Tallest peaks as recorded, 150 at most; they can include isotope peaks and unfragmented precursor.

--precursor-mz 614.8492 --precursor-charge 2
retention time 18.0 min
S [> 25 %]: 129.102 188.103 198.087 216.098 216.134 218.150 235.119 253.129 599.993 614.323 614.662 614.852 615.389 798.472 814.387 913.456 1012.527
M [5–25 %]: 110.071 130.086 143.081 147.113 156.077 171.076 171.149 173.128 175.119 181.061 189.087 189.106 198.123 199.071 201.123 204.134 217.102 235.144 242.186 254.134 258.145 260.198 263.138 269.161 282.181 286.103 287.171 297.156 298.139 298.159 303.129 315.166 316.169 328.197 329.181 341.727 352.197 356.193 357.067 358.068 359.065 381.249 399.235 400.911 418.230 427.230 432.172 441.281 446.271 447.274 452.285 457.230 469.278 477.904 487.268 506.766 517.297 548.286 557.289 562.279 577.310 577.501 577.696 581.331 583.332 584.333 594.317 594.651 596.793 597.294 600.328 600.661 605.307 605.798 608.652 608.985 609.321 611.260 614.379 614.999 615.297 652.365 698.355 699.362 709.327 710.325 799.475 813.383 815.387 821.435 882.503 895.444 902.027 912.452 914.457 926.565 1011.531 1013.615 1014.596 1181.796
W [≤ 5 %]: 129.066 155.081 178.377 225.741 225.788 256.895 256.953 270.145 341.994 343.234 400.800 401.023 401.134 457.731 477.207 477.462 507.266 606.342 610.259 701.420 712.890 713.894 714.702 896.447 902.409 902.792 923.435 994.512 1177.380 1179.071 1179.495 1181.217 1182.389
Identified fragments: 147.113 y1 | 218.150 y2 | 418.230 y4 | 517.297 y5 | 701.420 y7 | 798.472 y8 | 926.565 y9 | 216.098 b2 | 303.129 b3 | 882.503 b9 | 129.102 y1-H2O | 130.086 y1-NH3 | 201.123 y2-NH3 | 329.181 y3-H2O | 198.087 b2-H2O | 199.071 b2-NH3 | 286.103 b3-NH3 | 994.512 b10-NH3 | 188.103 a2 | 614.852 prec^2+ | 282.181 internal PAI | 381.249 internal PAIV | 452.285 internal PAIVA | 581.331 internal PAIVAE | 189.106 a2 isotope | 217.102 b2 isotope | 799.475 y8 isotope
ID: SQSKPAIVAEAK (near certain, 99%)
Chemical formula: C53H93N15O18
Calculated mass: 1227.6823 Da
Error: +1.3 ppm
Matched intensity: 28%
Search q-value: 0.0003
Source protein: Dihydrolipoamide acetyltransferase (A0A0F7SH37)
Protein's organism: Phaffia rhodozyma
Observed mass: 1227.684 Da

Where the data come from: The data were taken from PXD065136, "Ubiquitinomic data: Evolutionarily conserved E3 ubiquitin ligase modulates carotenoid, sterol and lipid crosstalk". Organism: Phaffia rhodozyma. Recorded for this sample: strain: CBS 6938; material: cells; time: 12 h culture; extract: K-ε-GG ubiquitin remnant peptide enrichment. The protease here was trypsin. Spectra from Q Exactive HF-X, fragmentation method HCD.